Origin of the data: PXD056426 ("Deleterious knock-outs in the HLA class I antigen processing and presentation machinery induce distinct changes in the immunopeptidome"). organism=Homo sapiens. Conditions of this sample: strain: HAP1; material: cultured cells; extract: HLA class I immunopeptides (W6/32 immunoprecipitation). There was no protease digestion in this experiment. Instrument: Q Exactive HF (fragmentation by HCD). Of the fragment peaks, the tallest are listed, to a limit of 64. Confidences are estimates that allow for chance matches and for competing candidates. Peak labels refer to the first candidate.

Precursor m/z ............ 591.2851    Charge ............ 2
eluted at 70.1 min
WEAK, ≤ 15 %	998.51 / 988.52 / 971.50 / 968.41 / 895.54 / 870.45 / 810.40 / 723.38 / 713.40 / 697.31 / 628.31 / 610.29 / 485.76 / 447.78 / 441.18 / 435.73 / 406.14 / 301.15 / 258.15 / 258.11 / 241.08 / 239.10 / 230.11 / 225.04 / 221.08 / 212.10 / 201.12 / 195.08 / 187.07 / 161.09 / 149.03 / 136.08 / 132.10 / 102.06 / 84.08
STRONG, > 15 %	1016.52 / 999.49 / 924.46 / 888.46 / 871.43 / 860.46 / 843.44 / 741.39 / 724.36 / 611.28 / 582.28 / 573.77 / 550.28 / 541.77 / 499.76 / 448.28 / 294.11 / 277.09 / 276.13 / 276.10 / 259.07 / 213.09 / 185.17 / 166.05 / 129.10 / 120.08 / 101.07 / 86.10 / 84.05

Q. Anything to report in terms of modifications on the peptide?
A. Yes: oxidation on M9.

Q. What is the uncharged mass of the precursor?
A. The expression (m/z − 1.00728) × 2 evaluates to 1180.556 Da.

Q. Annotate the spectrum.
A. 166.05 y1 +M[+15.9949], 294.11 y2 +Q, 441.18 y3 +F, 924.46 y7, 258.11 b2 +QE, 628.31 b5 +VRD, 741.39 b6 +L, 888.46 b7 +F, 1016.52 b8 +Q, 276.10 y2-H2O, 277.09 y2-NH3, 241.08 b2-NH3, 610.29 b5-H2O, 611.28 b5-NH3, 723.38 b6-H2O, 724.36 b6-NH3, 870.45 b7-H2O, 871.43 b7-NH3, 435.73 b7-H2O++, 998.51 b8-H2O, 999.49 b8-NH3, 499.76 b8-H2O++, 101.07 a1, 230.11 a2, 713.40 a6, 860.46 a7, 988.52 a8, 582.28 precursor-H2O++, 276.13 internal FQ, 84.05 immonium E-H2O, 86.10 immonium L/I, 102.06 immonium E, 120.08 immonium F

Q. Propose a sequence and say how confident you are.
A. QEVRDLFQM[+15.9949] - near certain

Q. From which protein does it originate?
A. Uridine-cytidine kinase 2 (UCK2, Q9BZX2), residues 143 to 151.

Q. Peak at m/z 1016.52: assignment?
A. The identity of the m/z 1016.52 peak is b8: the first 8 residues (QEVRDLFQ), charge 1+.

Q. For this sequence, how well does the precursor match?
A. Compared with the calculated m/z (591.2846), the error amounts to +0.8 ppm.